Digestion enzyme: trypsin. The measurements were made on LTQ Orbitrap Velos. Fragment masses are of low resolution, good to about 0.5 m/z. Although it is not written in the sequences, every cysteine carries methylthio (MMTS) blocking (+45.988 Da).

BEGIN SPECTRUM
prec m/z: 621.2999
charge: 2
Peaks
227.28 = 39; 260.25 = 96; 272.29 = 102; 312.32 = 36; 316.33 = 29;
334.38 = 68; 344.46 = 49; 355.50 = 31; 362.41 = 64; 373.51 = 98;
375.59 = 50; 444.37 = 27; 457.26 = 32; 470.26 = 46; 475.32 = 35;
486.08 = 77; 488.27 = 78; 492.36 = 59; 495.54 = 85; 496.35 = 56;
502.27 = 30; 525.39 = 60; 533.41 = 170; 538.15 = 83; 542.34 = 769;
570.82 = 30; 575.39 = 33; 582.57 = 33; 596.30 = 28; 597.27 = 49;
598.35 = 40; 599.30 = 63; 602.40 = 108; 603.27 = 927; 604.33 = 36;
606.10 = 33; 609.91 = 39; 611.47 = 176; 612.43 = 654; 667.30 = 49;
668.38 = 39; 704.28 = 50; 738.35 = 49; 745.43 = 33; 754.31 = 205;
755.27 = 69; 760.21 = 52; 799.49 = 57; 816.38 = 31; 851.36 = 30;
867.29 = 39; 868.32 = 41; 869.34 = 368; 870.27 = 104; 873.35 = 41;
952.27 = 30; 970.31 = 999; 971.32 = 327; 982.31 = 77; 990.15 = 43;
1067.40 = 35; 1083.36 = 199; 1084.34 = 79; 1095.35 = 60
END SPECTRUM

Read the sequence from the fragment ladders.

Neutral precursor mass: 1240.585 Da, from m/z 621.2999 at charge 2+.

y series | from C-terminus | start H2O + H+ (19.018):
y2 260.25: +241.23 = maybe K/Q + L/I; order not shown
y4 538.15: +277.90 = maybe C(+45.99) + E, or D + Y, or F + M, or M + M(+15.99); order not shown
y5 667.30: +129.15 = E
y6 754.31: +87.01 = S
y7 869.34: +115.03 = D
y8 970.31: +100.97 = T
y9 1083.36: +113.05 = L/I
Spacing between the final y ion and MH+: 158.23 = maybe A + S, or G + T; order not shown

Beginning at a proton (1.007), read the b ions from the N-terminus:
b(n) 272.29: +271.28 = maybe D + R; order not shown
b(n) 488.27: +215.98 = maybe D + T, or E + S; order not shown
b(n) 575.39: +87.12 = S
b(n) 704.28: +128.89 = E
b(n) 867.29: +163.01 = Y
b(n) 982.31: +115.02 = D
b(n) 1095.35: +113.04 = L/I
(MH+ - H2O) less the final b ion: 128.23 = K/Q

These steps get as far as [gap 158.23]LTDSEYDL(K/Q), leaving the gaps open. Any L could be I.

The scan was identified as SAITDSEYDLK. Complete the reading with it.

158.23 = SA (calculated 158.069)
The whole peptide comes to 1240.582 Da, against 1240.585 measured.

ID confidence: very strong, 99%
Peak labels:
ion	m/z
y2	260.25
b3	272.29
b5-H2O	470.26
b5	488.27
y9-H2O(2+)	533.41
y4	538.15
y9(2+)	542.34
b6	575.39
precursor-H2O(2+)	612.43
y5	667.30
b7	704.28
y6	754.31
y6 13C	755.27
y7-H2O	851.36
b8	867.29
y7	869.34
y7 13C	870.27
y8	970.31
y8 13C	971.32
b9	982.31
y9	1083.36
y9 13C	1084.34
b10	1095.35